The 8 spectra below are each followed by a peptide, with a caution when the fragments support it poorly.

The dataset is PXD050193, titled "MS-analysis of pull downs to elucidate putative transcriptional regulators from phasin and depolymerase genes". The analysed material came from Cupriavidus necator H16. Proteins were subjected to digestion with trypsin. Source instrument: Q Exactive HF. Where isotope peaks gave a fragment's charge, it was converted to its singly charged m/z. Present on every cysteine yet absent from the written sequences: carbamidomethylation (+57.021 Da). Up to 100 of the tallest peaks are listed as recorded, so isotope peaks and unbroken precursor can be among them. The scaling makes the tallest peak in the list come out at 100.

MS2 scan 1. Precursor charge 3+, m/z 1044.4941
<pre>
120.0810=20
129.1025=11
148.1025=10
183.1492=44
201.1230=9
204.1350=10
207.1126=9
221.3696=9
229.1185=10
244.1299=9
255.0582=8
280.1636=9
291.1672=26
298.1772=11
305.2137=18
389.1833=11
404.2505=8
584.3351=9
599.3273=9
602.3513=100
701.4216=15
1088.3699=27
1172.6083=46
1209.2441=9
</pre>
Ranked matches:
#1 DGDDLHCQM(ox)PISFATAALGGDLEVPTLSGK (0.60)
Marked peaks: immonium F at 120.08, y1-H2O at 129.10, int. IS at 201.12, y2 at 204.14, int. DL at 229.12, int. ATA at 244.13, int. PIS-H2O at 280.16, y3 at 291.17, int. PIS at 298.18, y4 at 404.25, y6-H2O at 584.34, y6 at 602.35, y7 at 701.42, b9 at 1088.37, y12 at 1172.61

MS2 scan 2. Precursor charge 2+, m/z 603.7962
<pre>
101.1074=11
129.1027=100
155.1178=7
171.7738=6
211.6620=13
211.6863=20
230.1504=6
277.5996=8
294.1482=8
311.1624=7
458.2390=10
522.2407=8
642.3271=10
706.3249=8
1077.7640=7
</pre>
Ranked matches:
#1 KAETAPSPMM(ox)K (0.75)
#2 KAETAPSPM(ox)MK (0.10)
Marked peaks, taking the likeliest candidate: a1 at 101.11, y1-H2O at 129.10, y2-CH4SO at 230.15, y2 at 294.15, y4 at 522.24, y6-CH4SO at 642.33, y6 at 706.32

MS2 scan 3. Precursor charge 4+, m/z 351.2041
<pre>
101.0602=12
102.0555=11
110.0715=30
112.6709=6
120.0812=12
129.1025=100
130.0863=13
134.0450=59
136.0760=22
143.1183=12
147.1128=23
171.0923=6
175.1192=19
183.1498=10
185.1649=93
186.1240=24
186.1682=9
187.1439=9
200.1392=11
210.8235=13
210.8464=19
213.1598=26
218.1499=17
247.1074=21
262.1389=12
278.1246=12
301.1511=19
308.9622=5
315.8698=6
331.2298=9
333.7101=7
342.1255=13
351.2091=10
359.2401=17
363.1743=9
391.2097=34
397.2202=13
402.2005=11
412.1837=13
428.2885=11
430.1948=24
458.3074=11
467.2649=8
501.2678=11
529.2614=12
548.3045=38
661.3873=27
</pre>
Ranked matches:
#1 KGDEVIVLTGKDK (0.99)
Marked peaks: immonium E at 102.06, y1-H2O at 129.10, y1-NH3 at 130.09, y1 at 147.11, b2 at 186.12, y2 at 262.14, b3 at 301.15, a4 at 402.20, b4-H2O at 412.18, b4 at 430.19, a5 at 501.27, b5 at 529.26, y5 at 548.30, y6 at 661.39

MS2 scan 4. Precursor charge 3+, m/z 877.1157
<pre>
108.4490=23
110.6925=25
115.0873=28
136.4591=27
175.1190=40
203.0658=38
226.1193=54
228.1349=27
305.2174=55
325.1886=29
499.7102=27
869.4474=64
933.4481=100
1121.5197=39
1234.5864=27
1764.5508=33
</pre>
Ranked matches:
#1 SDIPQVMNGLGVAIISTPQGLM(ox)TDR (0.60)
Marked peaks: y1 at 175.12, b2 at 203.07, int. GLG at 228.13, int. PQV at 325.19, y8-CH4SO at 869.45, y8 at 933.45, y10 at 1121.52, y11 at 1234.59

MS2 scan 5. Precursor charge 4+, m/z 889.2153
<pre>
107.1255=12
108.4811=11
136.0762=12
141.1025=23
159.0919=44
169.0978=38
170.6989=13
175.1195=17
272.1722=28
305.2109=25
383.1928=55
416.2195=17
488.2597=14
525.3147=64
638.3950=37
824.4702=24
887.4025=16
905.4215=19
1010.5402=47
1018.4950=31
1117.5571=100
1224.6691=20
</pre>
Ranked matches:
#1 RAETQAM(ox)TLVPAVDIYETPAGVTLWADLPGVPR (0.90)
Marked peaks: immonium Y at 136.08, int. PA-CO at 141.10, immonium W at 159.09, int. PA at 169.10, y1 at 175.12, y2 at 272.17, int. PAVD at 383.19, y5 at 525.31, y6 at 638.40, y8 at 824.47, b8-H2O at 887.40, b8 at 905.42, y9 at 1010.54, b9 at 1018.50, b10 at 1117.56, y11 at 1224.67

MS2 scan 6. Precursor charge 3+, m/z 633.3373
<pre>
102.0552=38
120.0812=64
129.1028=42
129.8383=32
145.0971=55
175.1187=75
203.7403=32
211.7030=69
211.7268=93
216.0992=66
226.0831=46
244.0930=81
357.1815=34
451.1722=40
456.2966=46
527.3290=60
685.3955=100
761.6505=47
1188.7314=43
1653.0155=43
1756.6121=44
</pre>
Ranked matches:
#1 NEITALLGQSDAGTAAPLR (0.90)
Marked peaks: immonium E at 102.06, y1 at 175.12, a2 at 216.10, b2-H2O at 226.08, b2 at 244.09, b3 at 357.18, y4 at 456.30, y5 at 527.33, y7 at 685.40

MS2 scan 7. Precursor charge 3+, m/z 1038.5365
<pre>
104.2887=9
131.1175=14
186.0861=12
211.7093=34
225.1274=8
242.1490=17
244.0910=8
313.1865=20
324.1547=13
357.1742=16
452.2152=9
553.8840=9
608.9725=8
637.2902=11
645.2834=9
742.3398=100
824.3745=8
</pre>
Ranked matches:
#1 LQALAVDHPGGM(ox)TGLLNELLAGALPPEQGQS (0.60)
Marked peaks: int. QG at 186.09, b2-NH3 at 225.13, b2 at 242.15, int. NE at 244.09, b3 at 313.19, int. PPE at 324.15, int. LNE at 357.17, int. PPEQ at 452.22, int. PPEQGQ at 637.29, y6 at 645.28, y7 at 742.34

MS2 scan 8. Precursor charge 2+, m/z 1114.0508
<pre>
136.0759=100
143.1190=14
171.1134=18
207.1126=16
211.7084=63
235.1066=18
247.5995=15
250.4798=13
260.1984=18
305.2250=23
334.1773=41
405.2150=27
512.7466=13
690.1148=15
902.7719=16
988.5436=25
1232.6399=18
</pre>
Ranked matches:
#1 AVYAYAENIEDPNSLM(ox)AVLK (0.90)
Marked peaks: immonium Y at 136.08, a2 at 143.12, b2 at 171.11, int. YA-CO at 207.11, int. YA at 235.11, y2 at 260.20, b3 at 334.18, b4 at 405.22